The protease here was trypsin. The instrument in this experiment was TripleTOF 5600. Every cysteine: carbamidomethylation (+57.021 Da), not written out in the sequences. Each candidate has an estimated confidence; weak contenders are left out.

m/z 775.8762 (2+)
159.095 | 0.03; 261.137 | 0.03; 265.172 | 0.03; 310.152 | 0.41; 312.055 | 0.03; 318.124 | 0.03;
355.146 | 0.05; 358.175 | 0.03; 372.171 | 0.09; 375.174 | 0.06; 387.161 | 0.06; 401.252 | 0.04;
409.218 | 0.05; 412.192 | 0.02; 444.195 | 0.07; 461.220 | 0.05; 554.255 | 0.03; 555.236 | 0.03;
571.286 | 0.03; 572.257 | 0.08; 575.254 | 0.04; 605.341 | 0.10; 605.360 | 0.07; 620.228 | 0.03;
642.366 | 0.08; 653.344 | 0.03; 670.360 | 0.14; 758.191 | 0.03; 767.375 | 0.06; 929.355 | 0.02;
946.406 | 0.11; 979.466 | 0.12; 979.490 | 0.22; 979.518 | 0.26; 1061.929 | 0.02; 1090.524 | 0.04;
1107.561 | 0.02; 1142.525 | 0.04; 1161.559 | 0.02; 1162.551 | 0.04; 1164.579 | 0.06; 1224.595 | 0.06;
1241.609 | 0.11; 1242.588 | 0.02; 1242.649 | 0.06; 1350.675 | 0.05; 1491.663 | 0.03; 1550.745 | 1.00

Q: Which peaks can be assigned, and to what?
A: prec+ (1550.745); y3+ (310.152); y9+ (979.490); int PNYPVV (670.360); b11+ (1241.609); b8+ (946.406); y6+ (605.341); b5+ (572.257); b4+ (444.195); b3+ (387.161); prec-NH3++ (767.375); y11+ (1164.579); y4+ (409.218); y12+ (1350.675); y10-NH3+ (1090.524); b10+ (1142.525); int PNYPV (571.286); y10+ (1107.561)

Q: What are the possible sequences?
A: AEWGQPNYPVVPGH (99%)